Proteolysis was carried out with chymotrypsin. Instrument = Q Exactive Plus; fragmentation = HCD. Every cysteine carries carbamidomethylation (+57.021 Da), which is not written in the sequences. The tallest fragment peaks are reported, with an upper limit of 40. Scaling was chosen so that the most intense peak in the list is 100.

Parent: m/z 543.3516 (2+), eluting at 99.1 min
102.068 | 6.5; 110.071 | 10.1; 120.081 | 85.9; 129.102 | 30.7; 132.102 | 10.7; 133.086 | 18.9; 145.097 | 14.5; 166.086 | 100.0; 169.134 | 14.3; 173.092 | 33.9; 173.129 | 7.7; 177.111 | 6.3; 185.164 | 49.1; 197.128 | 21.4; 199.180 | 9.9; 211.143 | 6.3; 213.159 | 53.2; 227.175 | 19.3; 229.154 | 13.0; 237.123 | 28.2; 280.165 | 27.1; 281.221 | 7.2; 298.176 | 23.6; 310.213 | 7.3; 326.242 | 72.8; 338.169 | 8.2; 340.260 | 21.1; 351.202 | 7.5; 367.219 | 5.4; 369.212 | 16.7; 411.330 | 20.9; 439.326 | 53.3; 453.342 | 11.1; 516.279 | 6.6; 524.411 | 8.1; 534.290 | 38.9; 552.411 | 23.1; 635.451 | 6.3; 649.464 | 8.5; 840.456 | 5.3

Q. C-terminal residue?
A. Phenylalanine (F).

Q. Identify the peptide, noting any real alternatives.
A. VLLLIPVTAF - 0.99

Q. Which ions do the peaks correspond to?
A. immonium F at 120.081, internal TA-CO at 145.097, y1+ at 166.086, internal PV-CO at 169.134, internal TA at 173.092, a2+ at 185.164, internal PV at 197.128, internal LL-CO at 199.180, internal IP at 211.143, b2+ at 213.159, internal LL at 227.175, y2+ at 237.123, internal PVT-H2O at 280.165, internal PVT at 298.176, internal IPV at 310.213, b3+ at 326.242, y3+ at 338.169, internal LLL at 340.260, internal PVTA at 369.212, a4+ at 411.330, b4+ at 439.326, internal LLLI at 453.342, y5-H2O+ at 516.279, y5+ at 534.290, b5+ at 552.411, b6+ at 649.464